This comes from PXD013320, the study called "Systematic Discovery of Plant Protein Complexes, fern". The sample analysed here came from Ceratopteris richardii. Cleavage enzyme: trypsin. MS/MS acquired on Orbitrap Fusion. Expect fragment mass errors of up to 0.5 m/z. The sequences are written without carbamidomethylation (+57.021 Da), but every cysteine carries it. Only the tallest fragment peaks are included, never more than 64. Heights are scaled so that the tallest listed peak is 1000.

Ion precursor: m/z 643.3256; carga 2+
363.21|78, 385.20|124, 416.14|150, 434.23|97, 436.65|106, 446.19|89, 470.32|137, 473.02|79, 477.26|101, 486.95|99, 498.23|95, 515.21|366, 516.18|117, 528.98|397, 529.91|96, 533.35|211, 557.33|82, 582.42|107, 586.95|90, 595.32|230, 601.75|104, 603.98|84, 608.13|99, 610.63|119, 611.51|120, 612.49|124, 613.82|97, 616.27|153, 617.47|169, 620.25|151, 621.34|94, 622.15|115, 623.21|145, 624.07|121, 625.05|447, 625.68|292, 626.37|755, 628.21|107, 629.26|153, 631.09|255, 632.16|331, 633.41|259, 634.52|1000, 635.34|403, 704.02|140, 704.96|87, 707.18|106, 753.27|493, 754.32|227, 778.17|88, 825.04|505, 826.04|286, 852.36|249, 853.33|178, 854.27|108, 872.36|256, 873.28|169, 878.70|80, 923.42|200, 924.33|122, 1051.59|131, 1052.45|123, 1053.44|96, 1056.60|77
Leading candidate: SFGAAVIYNESK
Conf.: 99%
Modifications: none
Theoretical neutral mass: 1284.6350 Da
Precursor mass error: +1.3 ppm
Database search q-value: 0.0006
Taxon: Ceratopteris richardii
Stretches of unproven order: S1-F2, G3-A5, I7-Y8, N9-K12
What each peak is:
416.14: b5-18
434.23: b5
477.26: y4
515.21: b6-18
516.18: b6-18+i
623.21: y5-17
634.52: parent-18^2
753.27: y6
754.32: y6+i
852.36: y7
923.42: y8 or b9
1051.59: y10